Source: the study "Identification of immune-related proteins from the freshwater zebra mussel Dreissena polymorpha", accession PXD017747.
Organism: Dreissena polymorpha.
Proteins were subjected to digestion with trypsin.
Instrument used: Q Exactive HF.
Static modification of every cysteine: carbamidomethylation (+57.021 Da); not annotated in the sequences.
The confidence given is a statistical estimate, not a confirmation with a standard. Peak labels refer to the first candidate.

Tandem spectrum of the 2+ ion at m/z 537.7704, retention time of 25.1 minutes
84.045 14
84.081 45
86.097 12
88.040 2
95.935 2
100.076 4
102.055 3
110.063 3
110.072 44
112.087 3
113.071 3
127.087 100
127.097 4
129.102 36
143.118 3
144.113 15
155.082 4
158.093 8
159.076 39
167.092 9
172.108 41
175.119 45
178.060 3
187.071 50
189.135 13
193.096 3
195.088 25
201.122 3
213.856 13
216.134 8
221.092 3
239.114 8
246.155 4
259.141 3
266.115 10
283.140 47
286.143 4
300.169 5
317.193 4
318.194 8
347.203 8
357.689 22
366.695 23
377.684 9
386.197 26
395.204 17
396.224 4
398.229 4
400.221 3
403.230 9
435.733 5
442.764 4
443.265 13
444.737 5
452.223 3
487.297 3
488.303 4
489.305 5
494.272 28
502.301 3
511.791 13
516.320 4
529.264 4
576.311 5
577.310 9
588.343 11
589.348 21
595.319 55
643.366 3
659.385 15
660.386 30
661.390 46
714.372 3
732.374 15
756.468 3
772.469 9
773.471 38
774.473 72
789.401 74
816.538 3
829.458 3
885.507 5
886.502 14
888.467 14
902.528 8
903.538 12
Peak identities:
175.119  y1
347.203  y3
494.272  y4
595.319  y5
732.374  y6
366.695  y6^2
789.401  y7
395.204  y7^2
888.467  y8
444.737  y8^2
187.071  b2
286.143  b3
158.093  y1-NH3
259.141  y2-NH3
577.310  y5-H2O
714.372  y6-H2O
357.689  y6-H2O^2
386.197  y7-H2O^2
435.733  y8-H2O^2
88.040  a1
159.076  a2
110.072  Imm-H
112.087  Imm-R-NH3
Top hit: DAVGHTFATR [0.99]
Mods: none | Molecular formula: C46H71N15O15 | Calculated monoisotopic mass: 1073.5254 Da | Precursor error: +0.8 ppm | Backbone bonds with an ion: 7 of 9 | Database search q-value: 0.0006 | Protein match: 40S ribosomal protein S4 (DPMN_049234, A0A9D4HLY9) | Stretches of unproven order: D1-A2, A8-T9